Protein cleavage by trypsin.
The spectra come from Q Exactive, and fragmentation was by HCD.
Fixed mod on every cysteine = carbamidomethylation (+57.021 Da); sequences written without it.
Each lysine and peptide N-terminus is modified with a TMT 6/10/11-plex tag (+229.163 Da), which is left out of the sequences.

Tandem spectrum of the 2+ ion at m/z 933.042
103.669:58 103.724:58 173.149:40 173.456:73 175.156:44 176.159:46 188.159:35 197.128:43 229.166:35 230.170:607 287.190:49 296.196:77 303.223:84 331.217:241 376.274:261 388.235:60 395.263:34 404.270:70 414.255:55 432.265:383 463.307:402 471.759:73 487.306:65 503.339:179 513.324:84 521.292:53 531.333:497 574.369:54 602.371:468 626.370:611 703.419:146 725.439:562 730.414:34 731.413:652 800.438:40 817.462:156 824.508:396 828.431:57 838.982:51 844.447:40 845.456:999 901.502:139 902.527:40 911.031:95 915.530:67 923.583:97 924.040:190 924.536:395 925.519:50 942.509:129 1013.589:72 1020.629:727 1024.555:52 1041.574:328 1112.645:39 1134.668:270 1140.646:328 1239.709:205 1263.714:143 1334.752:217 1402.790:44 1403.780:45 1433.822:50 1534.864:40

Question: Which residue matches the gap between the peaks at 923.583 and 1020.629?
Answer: The match is proline (P): gap 97.046, residue mass 97.053.

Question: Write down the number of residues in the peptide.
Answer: Number of residues: 13.

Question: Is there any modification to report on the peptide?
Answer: No, none to report.

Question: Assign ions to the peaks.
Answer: 376.27: y1 +K, 463.31: y2 +S, 626.37: y3 +Y, 725.44: y4 +V, 824.51: y5 +V, 923.58: y6 +V, 1020.63: y7 +P, 1134.67: y8 +N, 1263.71: y9 +E, 1334.75: y10 +A, 1433.82: y11 +V, 1534.86: y12 +T, 331.22: b1 +T, 432.27: b2 +T, 531.33: b3 +V, 602.37: b4 +A, 731.41: b5 +E, 845.46: b6 +N, 942.51: b7 +P, 1041.57: b8 +V, 1140.65: b9 +V, 1239.71: b10 +V, 414.26: b2-H2O, 513.32: b3-H2O, 828.43: b6-NH3, 1024.56: b8-NH3, 303.22: a1, 404.27: a2, 503.34: a3, 703.42: a5, 817.46: a6, 1112.65: a9, 924.04: precursor-H2O++, 924.54: precursor-NH3++, 197.13: int PV, 296.20: int PVV, 395.26: int PVVV, 230.17: intact tag

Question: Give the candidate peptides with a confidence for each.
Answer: {"TTVAENPVVVYSK": "99%"}

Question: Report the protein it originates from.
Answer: Monothiol glutaredoxin-S12, chloroplastic (GRXS12, Q8LBS4), residues 80 to 92 (not unique: other genes encoding it, 1).

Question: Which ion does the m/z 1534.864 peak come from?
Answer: The peak at m/z 1534.864 belongs to y12, i.e. the last 12 residues (TVAENPVVVYSK), charge 1+.